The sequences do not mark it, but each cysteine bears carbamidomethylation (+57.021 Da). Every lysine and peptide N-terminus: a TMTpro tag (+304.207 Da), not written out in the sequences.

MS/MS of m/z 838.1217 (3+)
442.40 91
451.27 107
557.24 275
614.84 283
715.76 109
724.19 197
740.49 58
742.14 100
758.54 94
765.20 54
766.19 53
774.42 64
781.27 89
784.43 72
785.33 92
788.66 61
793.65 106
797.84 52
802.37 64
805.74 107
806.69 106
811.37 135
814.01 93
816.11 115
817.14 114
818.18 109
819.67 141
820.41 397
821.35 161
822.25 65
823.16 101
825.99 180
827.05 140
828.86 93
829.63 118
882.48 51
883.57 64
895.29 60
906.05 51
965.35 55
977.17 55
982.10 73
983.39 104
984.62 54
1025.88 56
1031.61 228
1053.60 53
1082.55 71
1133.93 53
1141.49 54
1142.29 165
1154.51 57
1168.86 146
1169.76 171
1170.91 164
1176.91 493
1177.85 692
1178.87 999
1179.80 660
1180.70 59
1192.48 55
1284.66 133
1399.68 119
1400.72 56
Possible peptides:
#1 GTSSSSATVSDDTEKK [0.99]
Modified residues: only the fixed ones | Precursor error: -2.1 ppm | Backbone bonds with an ion: 12 of 15 | Protein's organism: Homo sapiens | Precursor neutral mass: 2511.343 Da | Residues whose order the peaks leave open: G1-T2, T13-E14
Ion assignments:
y2++ 442.40
y1 451.27
y5++ 614.84
b13-H2O++ 742.14
b6 811.37
y9++ 816.11
b7 882.48
y2 883.57
y11++ 895.29
y13++ 982.10
b8 983.39
y14++ 1025.88
b15++ 1031.61
b9 1082.55
b10 1169.76
b11 1284.66
b12 1399.68
b12 iso1 1400.72

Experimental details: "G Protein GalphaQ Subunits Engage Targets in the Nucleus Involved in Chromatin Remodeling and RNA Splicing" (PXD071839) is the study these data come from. The sample material stems from Homo sapiens. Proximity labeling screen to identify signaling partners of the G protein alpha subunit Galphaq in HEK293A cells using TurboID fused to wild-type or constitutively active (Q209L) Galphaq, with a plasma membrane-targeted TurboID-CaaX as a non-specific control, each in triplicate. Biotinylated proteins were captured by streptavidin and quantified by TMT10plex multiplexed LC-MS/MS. Experimental condition: strain: HEK293A; material: cells; extract: streptavidin pulldown of biotinylated proteins; multiplexed conditions: Galphaq(Q209L)-TurboID, Galphaq(wild type)-TurboID, TurboID-CaaX control. Proteins were digested with trypsin. Fragmentation was carried out by CID, with Orbitrap Fusion as the instrument. Fragments were measured at unit resolution, so match them within 0.5 m/z.